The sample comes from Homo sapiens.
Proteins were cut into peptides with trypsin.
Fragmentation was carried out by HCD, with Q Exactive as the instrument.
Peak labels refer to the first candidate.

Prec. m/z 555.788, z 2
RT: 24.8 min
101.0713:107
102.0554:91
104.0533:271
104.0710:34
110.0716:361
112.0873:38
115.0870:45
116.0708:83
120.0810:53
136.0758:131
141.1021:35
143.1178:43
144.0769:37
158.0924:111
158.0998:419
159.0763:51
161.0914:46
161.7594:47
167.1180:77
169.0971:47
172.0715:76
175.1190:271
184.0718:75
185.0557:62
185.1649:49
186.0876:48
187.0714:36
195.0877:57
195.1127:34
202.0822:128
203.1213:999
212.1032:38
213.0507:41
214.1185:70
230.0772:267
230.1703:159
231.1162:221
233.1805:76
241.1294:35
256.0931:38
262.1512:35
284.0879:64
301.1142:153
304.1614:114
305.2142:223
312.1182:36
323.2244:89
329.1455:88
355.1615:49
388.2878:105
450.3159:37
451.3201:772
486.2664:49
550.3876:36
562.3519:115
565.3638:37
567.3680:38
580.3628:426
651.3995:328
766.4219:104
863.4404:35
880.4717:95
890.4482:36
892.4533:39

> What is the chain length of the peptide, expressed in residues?
It contains 7 residues.

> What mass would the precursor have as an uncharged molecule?
The neutral mass is 1109.561 Da, from (m/z − 1.00728) × 2.

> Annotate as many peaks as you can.
  451.3201 y1 +K[+304.2071]
  580.3628 y2 +E
  651.3995 y3 +A
  766.4219 y4 +D
  880.4717 y5 +N
  231.1162 b2 +MV
  562.3519 y2-18
  863.4404 y5-17
  203.1213 a2
  159.0763 internal DA-28
  187.0714 internal DA
  202.0822 internal ND-28
  214.1185 internal VN
  230.0772 internal ND
  301.1142 internal NDA
  329.1455 internal VND
  102.0554 imm. E
  104.0533 imm. M
  305.2142 cleaved tag

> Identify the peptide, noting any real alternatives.
MVNDAEK[+304.2071] (fairly high, 90%)

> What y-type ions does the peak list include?
y1, y2, y3, y4 and y5.

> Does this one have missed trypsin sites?
No, none.

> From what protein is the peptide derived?
Endoplasmic reticulum chaperone BiP (HSPA5, P11021), residues 541 to 547.